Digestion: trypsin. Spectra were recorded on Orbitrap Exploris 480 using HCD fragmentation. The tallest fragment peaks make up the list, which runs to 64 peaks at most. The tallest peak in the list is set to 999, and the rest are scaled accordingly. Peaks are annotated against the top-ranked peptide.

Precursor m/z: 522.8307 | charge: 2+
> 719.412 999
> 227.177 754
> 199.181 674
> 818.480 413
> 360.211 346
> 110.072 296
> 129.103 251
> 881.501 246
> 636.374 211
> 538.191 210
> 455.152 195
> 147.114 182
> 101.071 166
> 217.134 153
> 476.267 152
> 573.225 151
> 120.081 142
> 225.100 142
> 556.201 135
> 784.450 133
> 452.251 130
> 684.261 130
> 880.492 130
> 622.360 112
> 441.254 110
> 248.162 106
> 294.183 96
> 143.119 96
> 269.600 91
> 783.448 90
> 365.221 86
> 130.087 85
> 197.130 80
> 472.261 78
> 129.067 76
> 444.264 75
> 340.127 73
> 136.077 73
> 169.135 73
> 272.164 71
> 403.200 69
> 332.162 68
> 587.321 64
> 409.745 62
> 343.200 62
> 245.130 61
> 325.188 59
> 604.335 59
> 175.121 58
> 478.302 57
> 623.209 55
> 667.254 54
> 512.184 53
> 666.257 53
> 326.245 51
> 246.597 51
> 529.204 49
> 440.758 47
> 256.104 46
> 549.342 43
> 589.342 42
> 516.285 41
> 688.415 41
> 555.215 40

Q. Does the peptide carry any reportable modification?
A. No.

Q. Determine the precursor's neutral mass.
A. Using (m/z − 1.00728) × 2, the mass is 1043.647 Da.

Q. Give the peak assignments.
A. 147.114 y1+ +K | 248.162 y2+ +T | 452.251 y4+ +GF | 622.360 y6+ +VA | 719.412 y7+ +P | 360.211 y7++ | 818.480 y8+ +V | 409.745 y8++ | 227.177 b2+ +II | 326.245 b3+ +V | 129.103 y1-H2O+ | 130.087 y1-NH3+ | 199.181 a2+ | 101.071 int(AG-CO) | 129.067 int(AG) | 169.135 int(VP-CO) | 197.130 int(VP) | 325.188 int(PVAG) | 472.261 int(PVAGF) | 120.081 imm(F)

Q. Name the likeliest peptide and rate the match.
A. {"IIVPVAGFTK": "99%"}
Apparently also in the isolation window: HSDDTQPFSALAFK [z=3] - 225.100 b2+ | 294.183 y2+ | 340.127 b3+ | 365.221 y3+ | 455.152 b4+ | 478.302 y4+ | 549.342 y5+ | 556.201 b5+ | 636.374 y6+ | 684.261 b6+ | 783.448 y7+ | 880.492 y8+